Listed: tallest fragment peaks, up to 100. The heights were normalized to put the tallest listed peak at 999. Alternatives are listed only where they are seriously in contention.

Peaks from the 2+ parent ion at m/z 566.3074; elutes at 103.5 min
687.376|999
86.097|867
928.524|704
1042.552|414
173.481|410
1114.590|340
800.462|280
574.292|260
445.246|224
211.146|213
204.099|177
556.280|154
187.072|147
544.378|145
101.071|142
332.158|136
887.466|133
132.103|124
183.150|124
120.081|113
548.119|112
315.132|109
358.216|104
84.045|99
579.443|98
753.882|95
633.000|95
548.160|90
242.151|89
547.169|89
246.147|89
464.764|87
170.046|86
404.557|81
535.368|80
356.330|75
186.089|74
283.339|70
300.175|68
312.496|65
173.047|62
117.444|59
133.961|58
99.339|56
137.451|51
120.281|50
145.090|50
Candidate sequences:
- PLFSELLQNA [firm]
Formula: C52H82N12O16; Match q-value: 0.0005; Protein's organism: Homo sapiens; Measured neutral mass: 1130.600 Da; Residues the ladder does not order: P1-L2
Explained peaks:
- 84.045: immonium E-H2O
- 86.097: immonium L/I
- 101.071: immonium Q
- 120.081: immonium F
- 183.150: a_2
- 186.089: y_2-H2O
- 187.072: y_2-NH3
- 204.099: y_2
- 211.146: b_2
- 242.151: int(LQ)
- 315.132: y_3-NH3
- 332.158: y_3
- 358.216: b_3
- 445.246: b_4
- 556.280: b_5-H2O
- 574.292: b_5
- 687.376: b_6
- 800.462: b_7
- 928.524: b_8
- 1042.552: b_9

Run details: The analysed material came from Homo sapiens. Experimental condition: run type: fraction series; strain: SK-N-MC expressing HLA-A*02:01; material: cells; health: Ewing sarcoma; treatment: untreated; extract: HLA class I peptides (bb7.2 immunoprecipitation); fraction: 9. The peptides were measured without protease digestion. The spectra were recorded on Orbitrap Fusion.